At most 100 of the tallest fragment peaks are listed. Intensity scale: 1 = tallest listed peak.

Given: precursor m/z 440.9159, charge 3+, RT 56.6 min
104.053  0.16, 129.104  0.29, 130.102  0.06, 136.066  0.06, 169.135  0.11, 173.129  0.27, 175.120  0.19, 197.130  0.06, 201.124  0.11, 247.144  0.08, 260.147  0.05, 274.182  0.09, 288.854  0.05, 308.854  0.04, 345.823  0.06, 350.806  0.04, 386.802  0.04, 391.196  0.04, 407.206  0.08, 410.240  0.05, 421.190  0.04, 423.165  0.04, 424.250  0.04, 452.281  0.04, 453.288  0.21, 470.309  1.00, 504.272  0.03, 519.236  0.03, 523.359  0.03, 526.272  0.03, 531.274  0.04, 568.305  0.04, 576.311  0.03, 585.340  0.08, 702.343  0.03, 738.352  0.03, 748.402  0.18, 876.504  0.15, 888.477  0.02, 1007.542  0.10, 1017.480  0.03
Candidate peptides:
#1 ISLMKYDPVVR (prob. 99%)
Mods: none | Formula: C60H101N15O16S | Mass error: -1.0 ppm | Matched intensity: 67% | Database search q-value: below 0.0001 | Protein match: Large ribosomal subunit protein bL33 (rpmG, Q8NS16) | Location: 35-45 | Protein's organism: Corynebacterium glutamicum | Measured neutral mass: 1319.726 Da
Matched peaks: 104.053 Imm-M, 169.135 int. PV-CO, 173.129 a2, 175.120 y1, 197.130 int. PV, 201.124 b2, 274.182 y2, 453.288 y4-NH3, 470.309 y4, 504.272 y8 2+, 568.305 y5-NH3, 585.340 y5, 748.402 y6, 876.504 y7, 1007.542 y8

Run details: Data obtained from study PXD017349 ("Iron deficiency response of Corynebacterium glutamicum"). Species of origin: Corynebacterium glutamicum ATCC 13032. Recorded for this sample: strain: ATCC 13032; genotype: wild type; material: cells; medium: glucose minimal medium; time: late exponential phase; treatment: regular iron; dose: 36 µM iron. Protein cleavage by trypsin. MS instrument: TripleTOF 6600.